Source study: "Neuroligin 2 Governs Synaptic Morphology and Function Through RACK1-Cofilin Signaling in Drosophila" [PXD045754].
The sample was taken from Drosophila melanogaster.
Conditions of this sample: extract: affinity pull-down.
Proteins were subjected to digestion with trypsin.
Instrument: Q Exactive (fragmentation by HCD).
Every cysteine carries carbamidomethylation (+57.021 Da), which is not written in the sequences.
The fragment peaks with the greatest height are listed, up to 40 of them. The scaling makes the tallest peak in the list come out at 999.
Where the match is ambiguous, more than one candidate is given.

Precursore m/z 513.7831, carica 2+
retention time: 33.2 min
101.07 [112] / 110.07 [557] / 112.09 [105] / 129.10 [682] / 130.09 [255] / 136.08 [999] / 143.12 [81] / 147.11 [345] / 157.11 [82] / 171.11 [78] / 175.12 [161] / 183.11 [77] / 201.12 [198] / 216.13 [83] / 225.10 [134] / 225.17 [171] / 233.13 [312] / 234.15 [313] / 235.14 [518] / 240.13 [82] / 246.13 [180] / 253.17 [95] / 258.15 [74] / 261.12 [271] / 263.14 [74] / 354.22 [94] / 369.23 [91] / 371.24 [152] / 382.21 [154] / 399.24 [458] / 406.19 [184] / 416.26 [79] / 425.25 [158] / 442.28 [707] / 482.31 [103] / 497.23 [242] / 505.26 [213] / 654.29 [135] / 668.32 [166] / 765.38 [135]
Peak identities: 147.11 (y1), 225.10 (b2), 654.29 (b6), 129.10 (y1-H2O), 130.09 (y1-NH3), 261.12 (b5-H2O 2+), 505.26 (prec-NH3 2+), 101.07 (imm(Q)), 110.07 (imm(H))
Match: HSSQVDLLK - 0.90
Modifications: none
Monoisotopic mass: 1025.5506 Da
Error: +1.1 ppm
Matched intensity: 30%
Cleavages seen: 3 of 8
Order not fixed by the main ion series: H1-S2, S3-D6